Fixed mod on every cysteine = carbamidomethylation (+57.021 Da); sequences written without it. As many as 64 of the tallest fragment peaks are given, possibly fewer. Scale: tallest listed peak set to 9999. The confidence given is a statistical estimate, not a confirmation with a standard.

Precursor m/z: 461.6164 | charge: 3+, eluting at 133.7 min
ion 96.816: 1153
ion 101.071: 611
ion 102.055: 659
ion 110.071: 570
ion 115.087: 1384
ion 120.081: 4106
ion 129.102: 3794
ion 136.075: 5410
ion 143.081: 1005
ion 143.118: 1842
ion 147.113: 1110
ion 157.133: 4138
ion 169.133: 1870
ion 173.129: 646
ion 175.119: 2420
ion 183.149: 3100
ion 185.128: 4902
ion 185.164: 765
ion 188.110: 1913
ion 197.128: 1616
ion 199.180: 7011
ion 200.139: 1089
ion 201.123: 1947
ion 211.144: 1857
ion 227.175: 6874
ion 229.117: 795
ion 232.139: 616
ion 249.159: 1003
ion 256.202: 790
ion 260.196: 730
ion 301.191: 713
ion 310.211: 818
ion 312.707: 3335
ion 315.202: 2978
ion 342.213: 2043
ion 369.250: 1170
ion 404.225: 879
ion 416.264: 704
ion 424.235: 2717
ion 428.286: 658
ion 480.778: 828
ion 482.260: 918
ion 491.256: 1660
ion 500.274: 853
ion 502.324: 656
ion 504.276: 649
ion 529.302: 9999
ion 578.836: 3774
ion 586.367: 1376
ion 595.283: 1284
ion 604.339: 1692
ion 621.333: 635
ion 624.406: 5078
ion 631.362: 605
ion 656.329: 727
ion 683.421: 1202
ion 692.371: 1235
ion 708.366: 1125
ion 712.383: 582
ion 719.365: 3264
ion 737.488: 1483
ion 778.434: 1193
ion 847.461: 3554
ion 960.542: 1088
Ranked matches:
1. ILVPIKDLSASAR | confident
Elemental formula: C62H111N17O18 | Intensity explained: 37% | Cleavages seen: 9 of 12 | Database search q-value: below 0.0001 | Order taken from the database: A10-A12
Fragment ions:
ion 96.816: 1153 ?
ion 101.071: 611 ?
ion 102.055: 659 ?
ion 110.071: 570 ?
ion 115.087: 1384 ?
ion 120.081: 4106 ?
ion 129.102: 3794 ?
ion 136.075: 5410 ?
ion 143.081: 1005 ?
ion 143.118: 1842 ?
ion 147.113: 1110 ?
ion 157.133: 4138 ?
ion 169.133: 1870 ?
ion 173.129: 646 ?
ion 175.119: 2420 y1
ion 183.149: 3100 ?
ion 185.128: 4902 ?
ion 185.164: 765 ?
ion 188.110: 1913 ?
ion 197.128: 1616 ?
ion 199.180: 7011 a2
ion 200.139: 1089 ?
ion 201.123: 1947 ?
ion 211.144: 1857 ?
ion 227.175: 6874 b2
ion 229.117: 795 ?
ion 232.139: 616 ?
ion 249.159: 1003 ?
ion 256.202: 790 ?
ion 260.196: 730 ?
ion 301.191: 713 ?
ion 310.211: 818 internal LVP
ion 312.707: 3335 ?
ion 315.202: 2978 ?
ion 342.213: 2043 ?
ion 369.250: 1170 ?
ion 404.225: 879 y4
ion 416.264: 704 ?
ion 424.235: 2717 y8^2
ion 428.286: 658 ?
ion 480.778: 828 y9^2
ion 482.260: 918 ?
ion 491.256: 1660 y5
ion 500.274: 853 ?
ion 502.324: 656 ?
ion 504.276: 649 ?
ion 529.302: 9999 y10^2
ion 578.836: 3774 y11^2
ion 586.367: 1376 ?
ion 595.283: 1284 ?
ion 604.339: 1692 y6
ion 621.333: 635 ?
ion 624.406: 5078 ?
ion 631.362: 605 ?
ion 656.329: 727 ?
ion 683.421: 1202 ?
ion 692.371: 1235 ?
ion 708.366: 1125 ?
ion 712.383: 582 ?
ion 719.365: 3264 y7
ion 737.488: 1483 ?
ion 778.434: 1193 ?
ion 847.461: 3554 y8
ion 960.542: 1088 y9
Likely also present: AILPVLPAK, charge 2, m/z 461.31; its peaks: y1 147.11, b2 185.13, y3 315.20, y4 428.29, y6 624.41, y7 737.49

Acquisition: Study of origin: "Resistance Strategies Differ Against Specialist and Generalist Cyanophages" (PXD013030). Experimental condition: organism: Synechococcus; treatment: cyanophage infection. The digest was prepared with trypsin. Measured on Q Exactive (HCD).